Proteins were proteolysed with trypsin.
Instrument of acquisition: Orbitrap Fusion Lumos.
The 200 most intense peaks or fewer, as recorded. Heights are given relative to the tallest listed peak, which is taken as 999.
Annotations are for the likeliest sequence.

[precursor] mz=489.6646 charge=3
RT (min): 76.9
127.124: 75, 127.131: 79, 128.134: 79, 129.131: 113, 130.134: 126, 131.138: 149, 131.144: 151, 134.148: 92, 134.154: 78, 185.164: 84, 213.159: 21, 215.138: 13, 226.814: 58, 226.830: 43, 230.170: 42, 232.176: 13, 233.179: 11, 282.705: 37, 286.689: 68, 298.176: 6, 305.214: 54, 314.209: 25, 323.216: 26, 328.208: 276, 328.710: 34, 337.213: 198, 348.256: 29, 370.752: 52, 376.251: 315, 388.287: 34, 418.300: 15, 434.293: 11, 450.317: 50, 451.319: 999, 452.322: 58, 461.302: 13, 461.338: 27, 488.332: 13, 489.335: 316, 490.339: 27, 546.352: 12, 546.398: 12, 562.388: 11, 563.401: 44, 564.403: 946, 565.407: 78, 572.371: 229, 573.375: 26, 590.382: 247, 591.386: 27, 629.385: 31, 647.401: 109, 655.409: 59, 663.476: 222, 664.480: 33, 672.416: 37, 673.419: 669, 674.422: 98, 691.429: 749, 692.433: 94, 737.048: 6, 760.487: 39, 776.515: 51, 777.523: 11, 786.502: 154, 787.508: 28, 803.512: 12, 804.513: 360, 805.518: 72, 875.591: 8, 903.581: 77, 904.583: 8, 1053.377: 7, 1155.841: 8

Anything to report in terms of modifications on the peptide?
Yes, the peptide bears a TMTpro tag on the N-terminus and a TMTpro tag on K8.

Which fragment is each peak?
451.32 y1 +K(tmtpro), 564.40 y2 +I, 282.71 y2++, 663.48 y3 +V, 376.25 b1 +(tmtpro)-A, 590.38 b3 +IT, 691.43 b4 +T, 804.51 b5 +L, 903.58 b6 +V, 434.29 y1-NH3, 572.37 b3-H2O, 673.42 b4-H2O, 786.50 b5-H2O, 348.26 a1, 461.34 a2, 562.39 a3, 776.52 a5, 875.59 a6, 185.16 LV-CO internal, 213.16 LV internal, 215.14 IT internal, 314.21 TLV internal, 305.21 cleaved tag, 127.12 reporter ion, 127.13 reporter ion, 128.13 reporter ion, 129.13 reporter ion, 130.13 reporter ion, 131.14 reporter ion, 131.14 reporter ion, 134.15 reporter ion, 134.15 reporter ion, 452.32 y1 13C, 565.41 y2 13C, 573.38 b3-H2O 13C, 591.39 b3 13C, 664.48 y3 13C, 674.42 b4-H2O 13C, 692.43 b4 13C, 777.52 a5 13C, 787.51 b5-H2O 13C, 805.52 b5 13C, 904.58 b6 13C

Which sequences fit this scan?
(tmtpro)-AITTLVIK(tmtpro)
Assignment confidence: firm, 99%

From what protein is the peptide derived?
Superoxide dismutase [Cu-Zn] (sodC, Q6MR06), residues 137 to 144.

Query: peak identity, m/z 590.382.
The identity of the m/z 590.382 peak is b3: the first 3 residues (AIT), charge 1+.

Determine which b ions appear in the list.
b1, b3, b4, b5 and b6.

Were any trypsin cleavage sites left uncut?
No, none.